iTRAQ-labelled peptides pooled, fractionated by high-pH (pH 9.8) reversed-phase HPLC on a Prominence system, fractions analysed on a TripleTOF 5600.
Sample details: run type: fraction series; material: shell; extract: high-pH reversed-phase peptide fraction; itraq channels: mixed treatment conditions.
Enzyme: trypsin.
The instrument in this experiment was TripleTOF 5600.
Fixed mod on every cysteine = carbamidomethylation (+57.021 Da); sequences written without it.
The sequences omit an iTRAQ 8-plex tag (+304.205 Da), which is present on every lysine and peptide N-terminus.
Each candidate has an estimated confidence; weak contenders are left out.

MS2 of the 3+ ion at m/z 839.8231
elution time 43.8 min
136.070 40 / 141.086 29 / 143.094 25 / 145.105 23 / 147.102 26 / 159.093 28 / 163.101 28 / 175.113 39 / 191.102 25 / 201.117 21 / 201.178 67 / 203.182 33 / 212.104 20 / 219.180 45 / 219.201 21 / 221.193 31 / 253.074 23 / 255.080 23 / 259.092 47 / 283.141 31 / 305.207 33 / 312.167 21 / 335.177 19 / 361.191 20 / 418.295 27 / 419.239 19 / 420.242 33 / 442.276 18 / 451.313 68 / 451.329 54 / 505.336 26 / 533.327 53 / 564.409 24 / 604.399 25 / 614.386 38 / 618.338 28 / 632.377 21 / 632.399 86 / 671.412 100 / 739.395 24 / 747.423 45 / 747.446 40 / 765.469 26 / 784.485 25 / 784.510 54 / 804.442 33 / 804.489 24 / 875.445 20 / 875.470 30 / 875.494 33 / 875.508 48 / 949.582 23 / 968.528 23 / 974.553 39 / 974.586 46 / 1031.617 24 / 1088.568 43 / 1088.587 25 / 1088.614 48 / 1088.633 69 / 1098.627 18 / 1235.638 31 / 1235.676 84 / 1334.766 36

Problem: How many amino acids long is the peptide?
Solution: It has 20 residues.

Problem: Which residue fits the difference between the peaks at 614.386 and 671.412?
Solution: Delta = 57.026; match: glycine (G) (residue mass 57.021).

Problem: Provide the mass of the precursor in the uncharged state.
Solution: 2516.447 Da = 3 × (m/z − 1.00728).

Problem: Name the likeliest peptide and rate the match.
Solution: DLVN(deam)GAVGGFVAGATVLGYK (99%)

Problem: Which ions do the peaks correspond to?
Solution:
671.412: y3
632.399: b3
1235.676: b10
451.313: y1
533.327: b2
747.423: b4
974.553: b7
614.386: y2
804.442: b5
420.242: b1
875.470: b6
505.336: a2
604.399: a3
784.485: y4
1088.587: b9
361.191: int(VGGF)
442.276: y5++

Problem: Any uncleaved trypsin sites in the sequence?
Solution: None were missed.

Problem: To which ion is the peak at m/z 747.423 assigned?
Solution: m/z 747.423 is labelled b4, which refers to the first 4 residues (DLVN), charge 1+.

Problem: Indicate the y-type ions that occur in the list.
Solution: y1, y2, y3, y4 and y5.

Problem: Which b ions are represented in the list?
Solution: b1, b2, b3, b4, b5, b6, b7, b9 and b10.